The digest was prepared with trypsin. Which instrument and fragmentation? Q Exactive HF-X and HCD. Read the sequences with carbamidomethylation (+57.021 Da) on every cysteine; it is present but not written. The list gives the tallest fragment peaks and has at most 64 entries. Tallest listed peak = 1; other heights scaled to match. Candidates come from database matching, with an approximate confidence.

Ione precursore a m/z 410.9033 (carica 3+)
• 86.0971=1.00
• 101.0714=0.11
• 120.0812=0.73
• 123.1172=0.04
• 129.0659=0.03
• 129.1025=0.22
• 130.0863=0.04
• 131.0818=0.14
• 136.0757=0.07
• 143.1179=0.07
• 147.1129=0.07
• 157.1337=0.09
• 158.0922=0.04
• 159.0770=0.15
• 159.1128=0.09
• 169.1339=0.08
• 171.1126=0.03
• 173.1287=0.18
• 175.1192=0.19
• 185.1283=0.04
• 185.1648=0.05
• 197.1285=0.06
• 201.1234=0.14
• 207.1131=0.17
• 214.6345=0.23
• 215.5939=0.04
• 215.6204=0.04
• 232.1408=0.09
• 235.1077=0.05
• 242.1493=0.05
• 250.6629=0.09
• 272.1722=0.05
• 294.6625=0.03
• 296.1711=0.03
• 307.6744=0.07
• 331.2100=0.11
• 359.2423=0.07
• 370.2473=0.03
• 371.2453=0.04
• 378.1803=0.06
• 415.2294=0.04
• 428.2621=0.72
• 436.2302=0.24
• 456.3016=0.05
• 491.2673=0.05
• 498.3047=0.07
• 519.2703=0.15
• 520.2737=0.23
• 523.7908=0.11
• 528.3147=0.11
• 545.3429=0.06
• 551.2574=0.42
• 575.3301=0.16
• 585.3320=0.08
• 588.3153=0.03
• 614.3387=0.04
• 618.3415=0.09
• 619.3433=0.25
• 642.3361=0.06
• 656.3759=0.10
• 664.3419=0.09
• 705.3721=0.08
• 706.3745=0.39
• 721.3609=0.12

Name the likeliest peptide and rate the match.
- SAKAGLQFPVGR, probability 0.99

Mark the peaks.
imm. L/I: 86.0971
imm. Q: 101.0714
imm. F: 120.0812
internal AG: 129.0659
a2: 131.0818
internal GL-CO: 143.1179
y1-NH3: 158.0922
b2: 159.0770
internal PV-CO: 169.1339
internal GL: 171.1126
y1: 175.1192
internal PV: 197.1285
y4^2: 214.6345
y2: 232.1408
internal LQ: 242.1493
y3: 331.2100
internal KAGL: 370.2473
b5: 415.2294
y4: 428.2621
b6: 528.3147
y5: 575.3301
b7: 656.3759

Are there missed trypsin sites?
1, namely after K3.

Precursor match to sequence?
We calculate m/z 410.9033, so the error is 0.0 ppm.

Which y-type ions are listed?
y1, y2, y3, y4 and y5.

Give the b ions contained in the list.
b2, b5, b6 and b7.